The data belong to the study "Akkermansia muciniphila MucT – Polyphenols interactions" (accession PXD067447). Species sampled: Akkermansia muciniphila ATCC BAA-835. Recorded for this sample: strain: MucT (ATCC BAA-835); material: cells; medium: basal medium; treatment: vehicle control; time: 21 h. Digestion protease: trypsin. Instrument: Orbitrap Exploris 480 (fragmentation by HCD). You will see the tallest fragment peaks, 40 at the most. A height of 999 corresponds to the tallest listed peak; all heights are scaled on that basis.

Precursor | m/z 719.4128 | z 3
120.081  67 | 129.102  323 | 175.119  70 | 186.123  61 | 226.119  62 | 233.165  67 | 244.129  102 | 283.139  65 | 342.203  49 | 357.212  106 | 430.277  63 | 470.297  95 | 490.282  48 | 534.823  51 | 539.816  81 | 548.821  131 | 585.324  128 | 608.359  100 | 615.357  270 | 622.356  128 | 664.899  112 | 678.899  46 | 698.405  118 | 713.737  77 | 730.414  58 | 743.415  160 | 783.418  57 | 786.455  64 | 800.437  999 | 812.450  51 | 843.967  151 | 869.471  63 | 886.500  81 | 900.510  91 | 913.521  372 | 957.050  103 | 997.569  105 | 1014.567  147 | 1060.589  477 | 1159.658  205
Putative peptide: KDLLDINGKVFIGQGQAIAR
Conf.: 99%
Theoretical neutral mass: 2155.2113 Da; Intensity explained: 85%; Taxon: Akkermansia muciniphila; Precursor neutral mass: 2155.217 Da; Order taken from the database: G15-Q16, A17-A19
Assigned peaks: y_1+ = 175.119; y_4+ = 430.277; y_6+ = 615.357; y_7+ = 743.415; y_8+ = 800.437; y_9+ = 913.521; y_10+ = 1060.589; y_11+ = 1159.658; y_15++ = 786.455; y_16++ = 843.967; y_17++ = 900.510; y_18++ = 957.050; y_19++ = 1014.567; b_2+ = 244.129; b_3+ = 357.212; b_4+ = 470.297; b_5+ = 585.324; b_6+ = 698.405; b_7+ = 812.450; b_8+ = 869.471; b_9+ = 997.569; b_10++ = 548.821; b_11++ = 622.356; b_12++ = 678.899; y_8-NH3+ = 783.418; b_2-H2O+ = 226.119; b_9-H2O++ = 490.282; b_10-H2O++ = 539.816; precursor-NH3+++ = 713.737; internal GK = 186.123; internal DLL = 342.203; Imm-F = 120.081